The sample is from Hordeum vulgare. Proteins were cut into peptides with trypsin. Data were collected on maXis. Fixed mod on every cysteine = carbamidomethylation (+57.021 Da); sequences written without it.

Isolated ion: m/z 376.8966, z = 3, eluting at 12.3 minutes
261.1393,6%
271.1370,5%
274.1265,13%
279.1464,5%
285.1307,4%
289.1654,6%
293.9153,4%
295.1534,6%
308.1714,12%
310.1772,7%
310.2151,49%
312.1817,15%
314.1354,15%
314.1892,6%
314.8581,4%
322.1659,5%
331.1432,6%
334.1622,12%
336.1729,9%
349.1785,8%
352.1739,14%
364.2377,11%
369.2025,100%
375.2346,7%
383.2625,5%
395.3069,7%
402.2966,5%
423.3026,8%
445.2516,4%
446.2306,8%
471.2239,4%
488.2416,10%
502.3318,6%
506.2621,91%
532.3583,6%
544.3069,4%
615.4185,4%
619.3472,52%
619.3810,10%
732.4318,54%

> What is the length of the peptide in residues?
Residues: 10.

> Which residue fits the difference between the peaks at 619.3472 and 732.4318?
A residue mass of 113.0841, that of leucine or isoleucine (L/I), matches the observed gap of 113.0846.

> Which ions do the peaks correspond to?
y2 +HR 312.1817, y3 +G 369.2025, y4 +H 506.2621, y5 +L 619.3472, y5++ 310.1772, y6 +L 732.4318, y2-NH3 295.1534, y3-NH3 352.1739, internal-LHG 308.1714, internal-PVL 310.2151, internal-LLH 364.2377, internal-PVLL 423.3026

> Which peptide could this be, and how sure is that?
TVPVLLHGHR, 0.99

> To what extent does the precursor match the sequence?
The error is +10.3 ppm relative to the theoretical m/z of 376.8927.